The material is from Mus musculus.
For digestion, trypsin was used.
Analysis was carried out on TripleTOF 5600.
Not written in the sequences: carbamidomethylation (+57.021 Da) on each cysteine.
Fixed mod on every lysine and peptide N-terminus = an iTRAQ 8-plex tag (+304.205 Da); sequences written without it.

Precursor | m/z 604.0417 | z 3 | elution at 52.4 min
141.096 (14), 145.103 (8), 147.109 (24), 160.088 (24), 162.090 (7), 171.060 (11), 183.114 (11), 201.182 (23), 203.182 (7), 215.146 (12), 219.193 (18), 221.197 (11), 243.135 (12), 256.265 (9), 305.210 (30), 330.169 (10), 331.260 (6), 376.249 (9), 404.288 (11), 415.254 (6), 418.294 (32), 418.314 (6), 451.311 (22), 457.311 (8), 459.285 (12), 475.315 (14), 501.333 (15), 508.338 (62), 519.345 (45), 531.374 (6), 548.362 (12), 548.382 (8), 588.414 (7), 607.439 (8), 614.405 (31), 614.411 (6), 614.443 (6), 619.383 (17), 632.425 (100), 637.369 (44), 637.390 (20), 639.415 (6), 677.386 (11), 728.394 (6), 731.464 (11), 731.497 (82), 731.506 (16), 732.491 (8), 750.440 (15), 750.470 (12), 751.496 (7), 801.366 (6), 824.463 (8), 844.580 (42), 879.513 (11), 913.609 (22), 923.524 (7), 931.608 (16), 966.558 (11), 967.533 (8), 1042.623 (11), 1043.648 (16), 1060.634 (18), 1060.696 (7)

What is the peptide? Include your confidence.
1. LTLVISELEGK - high

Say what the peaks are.
y1 (451.31); y2 (508.34); y3 (637.39); y4 (750.47); y5 (879.51); y6 (966.56); b1 (418.29); b2 (519.35); b3 (632.43); b4 (731.50); b5 (844.58); b6 (931.61); y3-H2O (619.38); b2-H2O (501.33); b3-H2O (614.41); b6-H2O (913.61); int(EL) (243.14); int(ISE) (330.17)